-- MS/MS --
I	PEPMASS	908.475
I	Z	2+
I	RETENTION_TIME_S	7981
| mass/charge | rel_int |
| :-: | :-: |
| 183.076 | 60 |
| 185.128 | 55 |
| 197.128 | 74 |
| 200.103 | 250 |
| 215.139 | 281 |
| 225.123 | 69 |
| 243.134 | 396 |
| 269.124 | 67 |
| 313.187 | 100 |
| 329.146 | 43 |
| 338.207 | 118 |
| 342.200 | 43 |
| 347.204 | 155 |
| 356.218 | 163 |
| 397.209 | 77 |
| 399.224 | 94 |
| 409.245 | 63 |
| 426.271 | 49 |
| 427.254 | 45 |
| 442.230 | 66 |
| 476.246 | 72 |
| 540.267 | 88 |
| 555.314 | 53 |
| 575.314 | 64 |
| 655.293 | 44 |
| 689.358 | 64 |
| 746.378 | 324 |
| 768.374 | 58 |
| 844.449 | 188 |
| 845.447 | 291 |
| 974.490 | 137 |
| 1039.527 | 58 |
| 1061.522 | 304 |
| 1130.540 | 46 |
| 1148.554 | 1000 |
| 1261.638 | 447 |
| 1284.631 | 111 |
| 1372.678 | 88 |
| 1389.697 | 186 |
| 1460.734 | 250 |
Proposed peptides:
* ELIAQLSSEVGNVETAR - confident
Modifications: none
Molecular formula: C76H130N22O29
Theoretical neutral mass: 1814.9374 Da
Source protein: DNA-directed RNA polymerase subunit beta' (rpoC, Q8KG14)
Protein positions: 661-677
Observed mass: 1814.935 Da
Order not fixed by the main ion series: E1-L2, T15-R17
Annotation: {"185.128": "int IA", "215.139": "a_2", "225.123": "b_2-H2O", "243.134": "b_2", "313.187": "int IAQ", "338.207": "b_3-H2O", "347.204": "y_3", "356.218": "b_3", "409.245": "b_4-H2O", "426.271": "int LIAQ", "427.254": "b_4", "476.246": "y_4", "555.314": "b_5", "575.314": "y_5", "689.358": "y_6", "746.378": "y_7", "845.447": "y_8", "974.490": "y_9", "1061.522": "y_10", "1130.540": "y_11-H2O", "1148.554": "y_11", "1261.638": "y_12", "1372.678": "y_13-NH3", "1389.697": "y_13", "1460.734": "y_14"}
Probably mixed in: QASFVGSTSALLDYTEK (2+), giving b_2 200.103, y_4 540.267, y_5 655.293, y_6 768.374, y_9 1039.527, y_12 1284.631

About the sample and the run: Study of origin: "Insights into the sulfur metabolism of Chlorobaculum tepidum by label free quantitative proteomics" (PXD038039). The origin of the sample is Chlorobaculum tepidum TLS. Experimental condition: material: whole cell lysate; time: 40 hours post incubation. Digestion: trypsin. Peptides were fragmented with HCD.